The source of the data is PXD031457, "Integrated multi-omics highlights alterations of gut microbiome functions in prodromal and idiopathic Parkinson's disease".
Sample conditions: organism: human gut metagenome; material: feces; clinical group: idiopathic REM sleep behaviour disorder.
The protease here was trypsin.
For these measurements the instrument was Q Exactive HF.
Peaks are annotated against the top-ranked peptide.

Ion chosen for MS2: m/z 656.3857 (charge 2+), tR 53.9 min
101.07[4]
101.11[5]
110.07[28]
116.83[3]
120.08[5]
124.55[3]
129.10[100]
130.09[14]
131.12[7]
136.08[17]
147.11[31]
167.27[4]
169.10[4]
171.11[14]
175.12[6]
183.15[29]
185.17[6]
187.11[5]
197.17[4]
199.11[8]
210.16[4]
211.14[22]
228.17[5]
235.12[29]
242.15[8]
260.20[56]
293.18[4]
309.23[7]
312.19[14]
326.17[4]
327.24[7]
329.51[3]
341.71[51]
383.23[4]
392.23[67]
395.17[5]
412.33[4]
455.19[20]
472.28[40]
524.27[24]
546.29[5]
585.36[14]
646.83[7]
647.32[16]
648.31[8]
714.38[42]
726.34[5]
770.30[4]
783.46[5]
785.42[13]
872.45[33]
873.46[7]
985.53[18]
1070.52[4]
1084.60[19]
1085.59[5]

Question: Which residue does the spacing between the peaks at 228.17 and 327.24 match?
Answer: The residue matching the gap of 99.07 is valine (V), residue mass 99.07.

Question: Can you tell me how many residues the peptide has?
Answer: 13 residues.

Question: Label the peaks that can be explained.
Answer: {"y1+ +K": 147.11, "y2+ +L": 260.20, "y5+ +GND": 546.29, "y7+ +PA": 714.38, "y8+ +A": 785.42, "y9+ +S": 872.45, "y10+ +I": 985.53, "y11+ +V": 1084.60, "b2+ +KV": 228.17, "b3+ +V": 327.24, "y1-H2O+": 129.10, "y1-NH3+": 130.09, "b2-H2O+": 210.16, "b2-NH3+": 211.14, "b3-H2O+": 309.23, "a1+": 101.11, "internal PAGND": 455.19}

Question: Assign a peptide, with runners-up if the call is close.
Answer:
- KVVISAPAGNDLK	very high

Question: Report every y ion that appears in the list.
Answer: y1, y2, y5, y7, y8, y9, y10 and y11.